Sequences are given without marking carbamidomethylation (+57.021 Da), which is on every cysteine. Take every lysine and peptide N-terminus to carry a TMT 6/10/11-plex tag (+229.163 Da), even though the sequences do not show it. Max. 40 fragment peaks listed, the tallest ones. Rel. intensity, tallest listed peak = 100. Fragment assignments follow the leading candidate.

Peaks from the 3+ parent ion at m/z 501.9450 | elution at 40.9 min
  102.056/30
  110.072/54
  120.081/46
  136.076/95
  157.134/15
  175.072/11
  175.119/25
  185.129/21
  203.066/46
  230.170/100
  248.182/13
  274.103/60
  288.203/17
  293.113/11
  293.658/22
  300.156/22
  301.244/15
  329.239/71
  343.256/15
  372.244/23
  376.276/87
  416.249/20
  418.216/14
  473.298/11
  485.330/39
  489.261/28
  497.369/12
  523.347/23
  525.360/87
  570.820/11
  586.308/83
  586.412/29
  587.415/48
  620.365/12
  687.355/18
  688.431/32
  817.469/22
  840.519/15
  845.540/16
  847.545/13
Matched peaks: 175.119 -> y1; 418.216 -> y3; 489.261 -> y4; 586.308 -> y5; 293.658 -> y5(2+); 687.355 -> y6; 329.239 -> b1; 525.360 -> b3; 688.431 -> b4; 817.469 -> b5; 301.244 -> a1; 497.369 -> a3; 102.056 -> E immonium; 136.076 -> Y immonium; 230.170 -> whole tag
Candidate peptides:
#1 VPVYETPAGWR 99%
Modified residues: only the fixed ones
Formula: C68[13C]4H107N16[15N]O18
Calculated mass: 1502.8085 Da
Mass error: +3.1 ppm
Matched intensity: 49%
Cleavages seen: 8 of 10
Source protein: Phosphoglucomutase-like protein 5 (Pgm5, D3ZVR9)
Taxon: Rattus norvegicus
Residues the ladder does not order: P2-V3, G9-W10

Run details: The analysed material came from Rattus norvegicus. Experimental condition: material: adenohypophysis; multiplexed conditions: negative control and GnRH (gonadorelin) treated. The proteins had been digested by trypsin. Tandem mass spectra were obtained on Q Exactive HF by means of HCD fragmentation.